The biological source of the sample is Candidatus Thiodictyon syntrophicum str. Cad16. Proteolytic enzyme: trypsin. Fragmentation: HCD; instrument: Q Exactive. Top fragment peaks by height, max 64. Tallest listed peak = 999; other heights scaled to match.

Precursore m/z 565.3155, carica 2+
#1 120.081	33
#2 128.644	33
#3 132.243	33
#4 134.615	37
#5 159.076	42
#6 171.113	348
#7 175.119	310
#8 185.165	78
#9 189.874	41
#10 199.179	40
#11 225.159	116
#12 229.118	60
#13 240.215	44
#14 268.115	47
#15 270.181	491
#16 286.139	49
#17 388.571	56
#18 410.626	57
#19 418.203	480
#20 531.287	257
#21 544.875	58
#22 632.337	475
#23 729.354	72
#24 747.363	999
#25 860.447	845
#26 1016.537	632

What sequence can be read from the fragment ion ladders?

The 2+ precursor ion, m/z 565.3155, has neutral mass 1128.616 Da.

y ladder as read from the C-terminus, with water plus a proton (19.018) as the base:
y1 175.119: +156.101 = R
y(n) 418.203: +243.084 = possibly D + Q, or E + N, or G + W (order not shown)
y(n) 531.287: +113.084 = L/I
y(n) 632.337: +101.050 = T
y(n) 747.363: +115.026 = D
y(n) 860.447: +113.084 = L/I
y(n) 1016.537: +156.090 = possibly R, or G + V (order not shown)
From the end of the y ladder to the whole peptide (MH+): 113.09 = L/I

From a start of one proton (1.007), the b ions read from the N-terminal end:
b2 171.113: +170.106 = possibly A + V, or G + L/I (order not shown)
b3 270.181: +99.068 = V

From b 171.113, y 1016.537 and the neutral mass: 57.02 = G

That gives LGVLDTL<gap 243.084>R; these steps do not settle the rest. Read L as L or I.

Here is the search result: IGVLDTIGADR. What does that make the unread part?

The gap of 243.084 is GAD, calculated 243.086.
Total: 1128.614 Da calculated, 1128.616 Da from the precursor.

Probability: 99%
Fragment annotation:
171.11: b2
175.12: y1
229.12: internal LD
270.18: b3
418.20: y4
531.29: y5
632.34: y6
729.35: y7-18
747.36: y7
860.45: y8
1016.54: y10